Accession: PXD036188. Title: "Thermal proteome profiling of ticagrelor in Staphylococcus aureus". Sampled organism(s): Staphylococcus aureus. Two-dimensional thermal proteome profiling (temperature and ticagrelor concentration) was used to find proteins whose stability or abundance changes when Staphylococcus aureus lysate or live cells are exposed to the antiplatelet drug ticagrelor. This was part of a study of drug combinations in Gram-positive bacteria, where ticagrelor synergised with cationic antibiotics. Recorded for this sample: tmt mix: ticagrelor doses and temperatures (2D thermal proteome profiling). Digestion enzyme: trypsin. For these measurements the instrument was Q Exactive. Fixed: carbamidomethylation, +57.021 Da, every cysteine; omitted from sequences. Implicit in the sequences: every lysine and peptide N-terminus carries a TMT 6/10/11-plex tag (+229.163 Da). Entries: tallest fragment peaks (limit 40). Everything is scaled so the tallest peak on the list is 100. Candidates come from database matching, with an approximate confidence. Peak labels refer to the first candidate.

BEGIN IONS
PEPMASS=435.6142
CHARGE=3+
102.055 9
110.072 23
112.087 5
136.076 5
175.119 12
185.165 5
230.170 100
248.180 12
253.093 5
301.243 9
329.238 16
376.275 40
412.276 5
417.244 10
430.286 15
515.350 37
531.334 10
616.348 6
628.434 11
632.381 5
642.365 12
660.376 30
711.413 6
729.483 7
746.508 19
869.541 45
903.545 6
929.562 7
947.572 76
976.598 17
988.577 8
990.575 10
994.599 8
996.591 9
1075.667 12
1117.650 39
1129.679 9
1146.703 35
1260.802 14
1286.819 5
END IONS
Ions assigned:
ion	m/z
y1	376.275
y4	746.508
y6	976.598
b1	329.238
b2	430.286
b4	660.376
b6	929.562
y2-NH3	515.350
y3-NH3	628.434
y4-NH3	729.483
b2-H2O	412.276
b4-H2O	642.365
a1	301.243
a3	531.334
a4	632.381
immonium E	102.055
immonium R-NH3	112.087
tag ion	230.170
Candidate sequences:
1) VTETIRK: very strong, 99%
Monoisotopic mass: 1303.8229 Da | Share of listed intensity explained: 49% | Backbone bonds with an ion: 5 of 6 | Order taken from the database: I5-R6